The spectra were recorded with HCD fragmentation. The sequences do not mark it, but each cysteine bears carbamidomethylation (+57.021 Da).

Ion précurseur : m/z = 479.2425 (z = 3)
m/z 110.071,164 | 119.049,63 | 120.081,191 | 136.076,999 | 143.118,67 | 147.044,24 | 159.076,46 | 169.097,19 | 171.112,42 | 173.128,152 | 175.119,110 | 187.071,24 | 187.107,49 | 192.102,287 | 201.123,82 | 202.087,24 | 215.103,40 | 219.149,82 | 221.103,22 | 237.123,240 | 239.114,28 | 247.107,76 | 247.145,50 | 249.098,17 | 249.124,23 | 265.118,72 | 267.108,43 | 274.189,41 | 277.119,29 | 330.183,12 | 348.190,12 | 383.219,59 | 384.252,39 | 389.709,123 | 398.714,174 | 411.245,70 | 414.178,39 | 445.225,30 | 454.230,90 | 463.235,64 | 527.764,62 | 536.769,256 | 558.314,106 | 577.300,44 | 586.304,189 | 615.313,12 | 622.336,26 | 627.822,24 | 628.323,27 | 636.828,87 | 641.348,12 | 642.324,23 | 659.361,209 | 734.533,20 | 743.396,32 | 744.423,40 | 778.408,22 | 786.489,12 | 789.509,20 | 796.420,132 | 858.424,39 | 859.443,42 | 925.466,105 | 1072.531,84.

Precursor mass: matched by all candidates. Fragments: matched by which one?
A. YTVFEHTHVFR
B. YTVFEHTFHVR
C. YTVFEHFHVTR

Candidate B.

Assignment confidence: very high
Assigned peaks:
H immonium	110.071
F immonium	120.081
Y immonium	136.076
int TV-CO	173.128
y1	175.119
int TV	201.123
int VF-CO	219.149
int HT-H2O	221.103
a2	237.123
int HT	239.114
b2-H2O	247.107
int VF	247.145
int EH-H2O	249.098
int TF	249.124
b2	265.118
int EH	267.108
y2	274.189
int FE	277.119
y5 2+	330.183
int TVF	348.190
y6-H2O 2+	389.709
y6 2+	398.714
y3	411.245
int FEH	414.178
y7-H2O 2+	454.230
y7 2+	463.235
y8-H2O 2+	527.764
y8 2+	536.769
y4	558.314
y9-H2O 2+	577.300
y9 2+	586.304
y10-H2O 2+	627.822
y10-H2O 2+ isotope	628.323
y10 2+	636.828
y5-H2O	641.348
y5	659.361
y6-H2O	778.408
y6	796.420
y7	925.466
y8	1072.531